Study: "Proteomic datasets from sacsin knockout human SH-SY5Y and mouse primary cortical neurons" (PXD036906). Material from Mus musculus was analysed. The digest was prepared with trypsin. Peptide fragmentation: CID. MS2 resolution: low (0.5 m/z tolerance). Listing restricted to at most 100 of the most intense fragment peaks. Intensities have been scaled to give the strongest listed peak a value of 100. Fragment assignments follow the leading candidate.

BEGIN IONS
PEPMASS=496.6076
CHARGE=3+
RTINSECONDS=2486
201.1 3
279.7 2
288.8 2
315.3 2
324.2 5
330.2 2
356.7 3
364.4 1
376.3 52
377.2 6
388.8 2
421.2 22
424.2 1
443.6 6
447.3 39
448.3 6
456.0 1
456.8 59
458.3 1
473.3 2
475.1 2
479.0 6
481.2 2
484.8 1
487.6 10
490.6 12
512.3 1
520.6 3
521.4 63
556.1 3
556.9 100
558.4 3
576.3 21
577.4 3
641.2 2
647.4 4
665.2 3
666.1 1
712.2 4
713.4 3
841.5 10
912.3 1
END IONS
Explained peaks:
324.2	y4++
356.7	b6++
376.3	y1
377.2	y1 isotope
421.2	b7++
447.3	y2
448.3	y2 isotope
456.8	b8++
490.6	p-H2O+++
521.4	b9++
556.9	b10++
576.3	y3
577.4	y3 isotope
647.4	y4
712.2	b6
841.5	b7
Proposed peptide: (+229.16)-GDAPAAEAEAK(+229.16)
Confidence in the match: almost certain
Modifications: a TMT 6/10/11-plex tag on the N-terminus and a TMT 6/10/11-plex tag on K11; Calculated monoisotopic mass: 1486.8033 Da; Precursor mass error: -1.6 ppm; Explained intensity: 86%; Cleavages seen: 5 of 10; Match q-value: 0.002; Protein match: Neuromodulin (Gap43, P06837); Position in protein: 57-67; Measured neutral mass: 1486.801 Da